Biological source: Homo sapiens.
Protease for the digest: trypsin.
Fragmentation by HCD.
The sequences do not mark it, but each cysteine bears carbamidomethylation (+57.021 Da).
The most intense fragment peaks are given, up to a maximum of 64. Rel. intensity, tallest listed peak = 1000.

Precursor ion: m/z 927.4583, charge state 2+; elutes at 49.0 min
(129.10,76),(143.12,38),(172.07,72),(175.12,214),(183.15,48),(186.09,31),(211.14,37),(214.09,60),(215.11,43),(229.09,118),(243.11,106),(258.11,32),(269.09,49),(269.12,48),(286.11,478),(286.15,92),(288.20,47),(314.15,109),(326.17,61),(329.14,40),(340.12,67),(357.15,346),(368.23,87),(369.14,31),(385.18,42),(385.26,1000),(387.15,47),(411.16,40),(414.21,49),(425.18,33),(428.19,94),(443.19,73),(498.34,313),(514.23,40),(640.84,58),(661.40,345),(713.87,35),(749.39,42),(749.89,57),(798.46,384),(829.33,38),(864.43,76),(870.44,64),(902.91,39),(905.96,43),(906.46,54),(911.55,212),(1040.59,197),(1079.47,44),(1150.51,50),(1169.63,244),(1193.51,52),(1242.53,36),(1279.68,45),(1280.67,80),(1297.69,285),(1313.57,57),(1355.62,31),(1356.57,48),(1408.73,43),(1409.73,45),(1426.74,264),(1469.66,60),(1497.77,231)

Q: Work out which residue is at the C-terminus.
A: Arginine, i.e. R.

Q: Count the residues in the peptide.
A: 17 residues in total.

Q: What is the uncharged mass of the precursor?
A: The calculation (m/z − 1.00728) × 2 returns 1852.902 Da.

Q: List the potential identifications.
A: (+43.01)-AGGGAAEQEELHYIPIR (0.99)

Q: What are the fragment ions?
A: y1 (175.12) | y2 (288.20) | y3 (385.26) | y4 (498.34) | y5 (661.40) | y6 (798.46) | y7 (911.55) | y8 (1040.59) | y9 (1169.63) | y10 (1297.69) | y11 (1426.74) | y11(2+) (713.87) | y12 (1497.77) | y12(2+) (749.39) | y16(2+) (870.44) | b2 (172.07) | b3 (229.09) | b4 (286.11) | b5 (357.15) | b6 (428.19) | b12 (1193.51) | b13 (1356.57) | b14 (1469.66) | y3-NH3 (368.23) | y10-H2O (1279.68) | y10-NH3 (1280.67) | y10-NH3(2+) (640.84) | y11-H2O (1408.73) | int. IP-CO (183.15) | int. GGA (186.09) | int. IP (211.14) | int. GGGA (243.11) | int. EQ (258.11) | int. AEQ (329.14) | int. EQE-H2O (369.14) | int. EQE (387.15) | int. LHY (414.21) | y12(2+) M+1 (749.89) | y11-H2O M+1 (1409.73)

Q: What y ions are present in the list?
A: y1, y2, y3, y4, y5, y6, y7, y8, y9, y10, y11, y12 and y16.